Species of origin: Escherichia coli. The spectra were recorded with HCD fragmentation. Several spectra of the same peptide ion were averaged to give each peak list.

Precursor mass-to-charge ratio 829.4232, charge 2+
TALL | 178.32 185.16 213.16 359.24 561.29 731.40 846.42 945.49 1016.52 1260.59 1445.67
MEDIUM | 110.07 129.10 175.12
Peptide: VIGQN[+0.9840]EAVDAVSN[+0.9840]AIR [near certain]
Elemental formula: C69H116N20O27
Explained intensity: 85%
Bond coverage: 9 of 15
Protein match: Chaperone protein ClpB (clpB, P63284)
Species: Escherichia coli
Order not fixed by the main ion series: V1-I2, G3-Q4, N5-E6, A10-V11, S12-N13, A14-I15
Fragment annotation: 175.12 is y1 | 185.16 is a2 | 213.16 is b2 | 359.24 is y3 | 561.29 is y5 | 731.40 is y7 | 846.42 is y8 | 945.49 is y9 | 1016.52 is y10 | 1260.59 is y12 | 1445.67 is y14